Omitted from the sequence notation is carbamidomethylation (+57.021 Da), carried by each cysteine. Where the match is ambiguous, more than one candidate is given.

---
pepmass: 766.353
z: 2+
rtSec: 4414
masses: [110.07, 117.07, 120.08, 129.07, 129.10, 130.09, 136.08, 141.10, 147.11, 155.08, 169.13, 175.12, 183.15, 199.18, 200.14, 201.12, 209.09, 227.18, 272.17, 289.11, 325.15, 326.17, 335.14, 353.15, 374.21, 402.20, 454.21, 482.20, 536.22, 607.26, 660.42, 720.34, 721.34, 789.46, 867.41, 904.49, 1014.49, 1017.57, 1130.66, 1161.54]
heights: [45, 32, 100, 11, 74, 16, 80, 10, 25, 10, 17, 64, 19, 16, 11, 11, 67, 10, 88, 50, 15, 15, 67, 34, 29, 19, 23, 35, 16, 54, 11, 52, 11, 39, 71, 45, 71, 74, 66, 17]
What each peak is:
175.12 → y1 +R
536.22 → y4 +NCS
607.26 → y5 +A
720.34 → y6 +L
867.41 → y7 +F
1014.49 → y8 +F
1161.54 → y9 +F
209.09 → b2-H2O
353.15 → b4-H2O
120.08 → imm(F)
Proposed peptides: {"EPGSFFFLANCSR": "confident"}
Mods: only the fixed ones | Explained intensity: 36% | Cleavages seen: 7 of 12 | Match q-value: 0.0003
Looks chimeric with: SSNILLDEFLKPR, charge 2, m/z 766.43; its peaks: y2 272.17, b3 289.11, b4 402.20, y5 660.42, y6 789.46, y7 904.49, y8 1017.57, y9 1130.66

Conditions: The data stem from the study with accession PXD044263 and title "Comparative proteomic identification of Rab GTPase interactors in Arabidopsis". Species: Arabidopsis thaliana. Enzymatic digestion was performed using trypsin. Acquisition was done on Q Exactive.